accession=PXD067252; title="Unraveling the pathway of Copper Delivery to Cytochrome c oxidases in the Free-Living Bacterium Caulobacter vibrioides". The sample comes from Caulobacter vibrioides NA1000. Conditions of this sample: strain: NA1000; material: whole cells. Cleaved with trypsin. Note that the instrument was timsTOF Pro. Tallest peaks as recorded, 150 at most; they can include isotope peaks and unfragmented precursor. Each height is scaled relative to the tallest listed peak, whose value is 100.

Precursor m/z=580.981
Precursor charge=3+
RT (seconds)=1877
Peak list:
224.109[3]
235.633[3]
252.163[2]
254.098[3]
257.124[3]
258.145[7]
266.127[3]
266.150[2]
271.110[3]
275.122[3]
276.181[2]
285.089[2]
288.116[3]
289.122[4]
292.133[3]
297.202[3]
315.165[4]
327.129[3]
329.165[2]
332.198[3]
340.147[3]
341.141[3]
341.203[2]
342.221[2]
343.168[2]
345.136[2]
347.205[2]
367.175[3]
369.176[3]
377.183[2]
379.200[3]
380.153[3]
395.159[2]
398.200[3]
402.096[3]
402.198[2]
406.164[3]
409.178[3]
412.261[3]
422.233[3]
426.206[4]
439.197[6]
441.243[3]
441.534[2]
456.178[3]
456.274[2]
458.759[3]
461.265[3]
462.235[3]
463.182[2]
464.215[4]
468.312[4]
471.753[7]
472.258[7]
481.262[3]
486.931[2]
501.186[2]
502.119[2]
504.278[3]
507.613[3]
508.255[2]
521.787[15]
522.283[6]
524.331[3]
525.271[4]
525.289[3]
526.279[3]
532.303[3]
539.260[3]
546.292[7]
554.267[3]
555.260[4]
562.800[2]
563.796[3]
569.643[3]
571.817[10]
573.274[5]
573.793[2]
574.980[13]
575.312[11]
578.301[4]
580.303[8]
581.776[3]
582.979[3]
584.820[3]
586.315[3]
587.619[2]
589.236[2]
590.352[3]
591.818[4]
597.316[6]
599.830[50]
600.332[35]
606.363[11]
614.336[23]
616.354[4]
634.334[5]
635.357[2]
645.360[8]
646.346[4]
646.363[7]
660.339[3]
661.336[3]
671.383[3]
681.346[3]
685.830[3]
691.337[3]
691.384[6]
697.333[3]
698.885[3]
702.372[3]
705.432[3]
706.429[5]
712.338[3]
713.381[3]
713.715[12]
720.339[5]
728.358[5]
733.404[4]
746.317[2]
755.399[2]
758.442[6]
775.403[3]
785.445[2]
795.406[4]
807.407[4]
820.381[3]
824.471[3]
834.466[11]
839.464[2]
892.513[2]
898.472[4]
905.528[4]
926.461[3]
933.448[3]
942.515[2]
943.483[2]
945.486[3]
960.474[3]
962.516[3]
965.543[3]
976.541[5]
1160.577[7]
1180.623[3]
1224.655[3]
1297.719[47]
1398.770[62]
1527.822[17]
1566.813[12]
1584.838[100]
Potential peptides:
* GVGETVGVVTLDGRPER	99%
Chemical formula: C73H125N23O26 | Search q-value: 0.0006 | Protein match: Ribonuclease, CafA family (CCNA_02426, A0A0H3C9R2) | Residues the ladder does not order: G1-V2, G7-V8, T10-D12, G13-E16
Explained peaks: int TVG at 258.145, b5-H2O at 426.206, y8++ at 472.258, y9++ at 521.787, b6-H2O at 525.271, y10-NH3++ at 562.800, prec-H2O+++ at 574.980, prec-H2O+++ M+1 at 575.312, y5-NH3 at 597.316, y11++ at 599.830, y11++ M+1 at 600.332, y5 at 614.336, y13-NH3++ at 691.384, y6-NH3 at 712.338, y14-H2O++ at 755.399, b16-NH3++ at 775.403, y8-NH3 at 926.461, y8 at 943.483, y12 at 1297.719, y13 at 1398.770, y14 at 1527.822, b16 at 1566.813, y15 at 1584.838
Likely interfering peptide: GQAAEVFIGAAK, charge 2, m/z 581.32; its peaks: b3 at 257.124, y6 at 606.363, y7 at 705.432, y10 at 976.541